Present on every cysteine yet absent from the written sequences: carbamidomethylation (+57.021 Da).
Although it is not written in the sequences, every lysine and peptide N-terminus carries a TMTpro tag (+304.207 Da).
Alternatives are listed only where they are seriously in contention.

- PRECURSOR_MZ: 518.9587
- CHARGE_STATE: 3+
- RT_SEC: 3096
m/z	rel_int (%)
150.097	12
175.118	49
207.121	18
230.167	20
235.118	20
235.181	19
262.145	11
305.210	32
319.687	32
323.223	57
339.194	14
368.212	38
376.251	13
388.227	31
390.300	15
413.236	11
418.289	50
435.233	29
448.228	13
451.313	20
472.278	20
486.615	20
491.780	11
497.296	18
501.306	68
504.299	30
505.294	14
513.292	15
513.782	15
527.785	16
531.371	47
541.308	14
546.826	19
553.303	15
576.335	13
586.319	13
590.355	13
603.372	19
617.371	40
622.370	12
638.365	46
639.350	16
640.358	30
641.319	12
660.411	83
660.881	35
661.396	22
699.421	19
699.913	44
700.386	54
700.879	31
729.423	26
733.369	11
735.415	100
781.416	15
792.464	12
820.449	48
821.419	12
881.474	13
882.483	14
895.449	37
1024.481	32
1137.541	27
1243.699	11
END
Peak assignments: 175.118 -> y1 +R, 388.227 -> y3 +NV, 501.306 -> y4 +L, 638.365 -> y5 +H, 319.687 -> y5^2, 735.415 -> y6 +P, 368.212 -> y6^2, 895.449 -> y7 +C, 448.228 -> y7^2, 1024.481 -> y8 +E, 418.289 -> b1 +L, 531.371 -> b2 +L, 660.411 -> b3 +E, 820.449 -> b4 +C, 527.785 -> b6^2 +PH, 390.300 -> a1, 305.210 -> intact tag
Hits: {"LLECPHLNVR": "99%"}
Modifications: only the fixed ones
Theoretical neutral mass: 1553.8673 Da
Precursor mass error: -8.4 ppm
Backbone bonds with an ion: 8 of 9
Measured neutral mass: 1553.854 Da
Order taken from the database: N8-V9

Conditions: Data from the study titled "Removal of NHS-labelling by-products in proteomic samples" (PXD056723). Species in the dataset: Homo sapiens and Bos taurus. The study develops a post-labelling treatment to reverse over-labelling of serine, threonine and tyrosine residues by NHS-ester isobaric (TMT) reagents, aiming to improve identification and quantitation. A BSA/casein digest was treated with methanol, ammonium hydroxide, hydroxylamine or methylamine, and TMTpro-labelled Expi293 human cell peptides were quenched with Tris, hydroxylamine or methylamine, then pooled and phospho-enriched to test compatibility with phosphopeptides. Enzyme: trypsin. Peptides were fragmented with HCD and the spectra were recorded on Orbitrap Ascend.